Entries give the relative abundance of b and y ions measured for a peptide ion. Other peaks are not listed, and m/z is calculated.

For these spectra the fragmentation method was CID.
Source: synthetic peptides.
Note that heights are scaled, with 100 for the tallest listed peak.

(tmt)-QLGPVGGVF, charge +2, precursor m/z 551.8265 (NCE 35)
166.086 8 y1
265.155 15 y2
322.176 8 y3
358.229 15 b1
379.198 46 y4
471.313 31 b2
478.266 38 y5
528.334 15 b3
632.340 23 y7
724.456 100 b5
745.424 15 y8
781.477 15 b6
838.498 85 b7
937.567 38 b8

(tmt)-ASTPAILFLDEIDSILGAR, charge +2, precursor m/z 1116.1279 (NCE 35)
388.239 10 b2
416.262 4 y4
487.269 7 y9 2+
489.287 35 b3
529.346 8 y5
544.783 11 y10 2+
586.340 7 b4
601.325 3 y11 2+
616.378 89 y6
657.377 31 b5
674.859 30 y12 2+
731.405 24 y7
770.461 46 b6
787.943 1 y14 2+
844.489 31 y8
871.988 17 y16 2+
883.545 32 b7
922.512 8 y17 2+
973.531 44 y9
1030.613 69 b8
1088.558 37 y10
1143.698 15 b9
1201.642 25 y11
1258.724 39 b10
1348.711 44 y12
1387.767 11 b11
1461.795 51 y13
1500.851 8 b12
1574.879 13 y14
1615.878 56 b13
1645.916 3 y15
1702.910 4 b14
1742.969 100 y16
1844.016 8 y17
1929.078 4 b16
1931.048 28 y18

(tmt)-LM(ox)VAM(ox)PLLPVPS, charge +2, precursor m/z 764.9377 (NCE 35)
399.224 32 y4
512.308 6 y5
589.358 1 b3
625.392 2 y6
660.395 3 b4
722.445 13 y7
807.431 16 b5
869.480 1 y8
1017.567 12 b7
1130.651 100 b8
1326.773 48 b10

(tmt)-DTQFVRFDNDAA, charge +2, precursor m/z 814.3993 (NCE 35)
345.197 9 b1
446.245 1 b2
488.774 5 b6 2+
527.751 1 y9 2+
562.309 1 b7 2+
574.303 6 b3
619.822 55 b8 2+
642.304 4 y11 2+
676.843 32 b9 2+
721.372 6 b4
734.357 100 b10 2+
769.875 22 b11 2+
820.440 3 b5
976.541 1 b6
1054.495 1 y9
1123.610 2 b7
1182.554 1 y10
1283.601 9 y11

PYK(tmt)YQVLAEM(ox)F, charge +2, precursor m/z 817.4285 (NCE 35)
313.122 21 y2
442.164 10 y3
455.255 4 b5 2+
504.789 12 b6 2+
513.201 13 y4
561.331 11 b7 2+
596.850 6 b8 2+
618.381 27 b3
626.285 22 y5
661.371 48 b9 2+
687.370 3 y9 2+
725.354 17 y6
734.889 100 b10 2+
768.902 7 y10 2+
781.445 19 b4
853.412 3 y7
909.503 28 b5
1008.572 59 b6
1016.476 5 y8
1121.656 63 b7
1192.693 40 b8
1321.735 24 b9
1373.734 1 y9

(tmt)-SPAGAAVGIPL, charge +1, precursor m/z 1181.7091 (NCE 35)
485.292 2 b3
542.314 3 b4
613.351 9 b5
684.388 15 b6
783.456 24 b7
840.478 56 b8
865.514 3 y10
953.562 100 b9
1050.615 2 b10

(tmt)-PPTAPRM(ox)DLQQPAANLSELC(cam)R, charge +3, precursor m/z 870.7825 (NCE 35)
556.292 2 b8 2+
849.514 100 b6
1130.562 3 y10
1499.763 1 y13

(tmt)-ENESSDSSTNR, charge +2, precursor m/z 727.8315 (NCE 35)
390.210 4 y3
473.256 8 b2
564.274 100 y5
602.298 24 b3
679.301 16 y6
689.330 12 b4
776.362 8 b5
853.365 12 y8
891.389 88 b6
978.421 4 b7
1065.453 4 b8
1096.450 8 y10
1280.544 12 b10

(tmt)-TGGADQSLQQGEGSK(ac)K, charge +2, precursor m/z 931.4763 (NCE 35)
317.218 6 y2
331.218 4 b1
388.239 3 b2
404.250 5 y3
445.261 5 b3
452.230 5 y8 2+
461.272 30 y4
508.772 1 y9 2+
516.298 6 b4
552.288 2 y10 2+
590.314 63 y5
616.318 2 y11 2+
631.325 100 b5
647.336 28 y6
709.350 4 y13 2+
759.383 39 b6
766.371 4 y15 2+
775.394 12 y7
846.415 28 b7
858.424 2 b15 2+
903.453 21 y8
959.500 31 b8
1016.537 9 y9
1087.558 42 b9
1103.569 15 y10
1215.617 45 b10
1231.628 41 y11
1272.638 12 b11
1346.655 4 y12
1401.681 45 b12
1417.692 2 y13
1458.702 4 b13
1474.713 2 y14
1531.735 7 y15
1545.734 14 b14
1715.840 5 b15

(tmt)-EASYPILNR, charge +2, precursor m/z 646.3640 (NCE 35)
289.162 6 y2
359.213 43 b1
388.227 3 y6 2+
402.246 14 y3
430.250 26 b2
431.743 3 y7 2+
515.330 4 y4
517.282 38 b3
612.383 60 y5
680.345 98 b4
775.446 28 y6
777.398 13 b5
862.478 65 y7
890.482 89 b6
933.515 100 y8
1003.566 44 b7
1117.609 46 b8

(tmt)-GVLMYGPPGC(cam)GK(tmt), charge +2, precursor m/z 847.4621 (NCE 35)
287.192 6 b1
376.276 6 y1
386.260 37 b2
422.731 6 y6 2+
433.297 20 y2
451.242 2 y7 2+
499.344 59 b3
593.328 4 y3
630.385 100 b4
650.349 29 y4
654.836 2 y10 2+
747.402 29 y5
793.448 98 b5
901.476 99 y7
947.522 3 b7
1064.540 56 y8
1101.596 2 b9
1195.580 20 y9
1261.627 4 b10
1308.664 21 y10
1318.649 6 b11

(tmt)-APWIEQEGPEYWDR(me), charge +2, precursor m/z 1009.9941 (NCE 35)
301.207 20 b1
398.260 4 b2
490.241 5 y3
584.339 20 b3
597.265 1 y9 2+
653.304 31 y4
697.423 26 b4
782.347 2 y5
826.466 42 b5
859.894 55 y13 2+
879.400 19 y6
936.421 100 y7
954.525 24 b6
1065.464 24 y8
1083.567 61 b7
1140.589 19 b8
1193.522 26 y9
1237.641 1 b9
1322.565 41 y10
1366.684 24 b10
1435.649 23 y11
1529.747 7 b11
1621.728 4 y12
1715.827 2 b12
1718.781 78 y13
1830.854 25 b13

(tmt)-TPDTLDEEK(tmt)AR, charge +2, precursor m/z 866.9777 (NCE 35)
331.218 37 b1
428.271 2 b2
431.253 6 y5 2+
488.767 1 y6 2+
543.298 83 b3
545.309 1 y7 2+
595.833 45 y8 2+
603.414 33 y3
644.345 8 b4
653.346 1 y9 2+
701.872 49 y10 2+
732.457 34 y4
744.403 6 b9 2+
757.429 11 b5
779.922 24 b10 2+
861.499 8 y5
872.456 15 b6
976.526 14 y6
1001.499 16 b7
1089.610 10 y7
1130.542 18 b8
1190.658 100 y8
1305.685 4 y9
1402.738 88 y10
1487.799 3 b9
1558.836 10 b10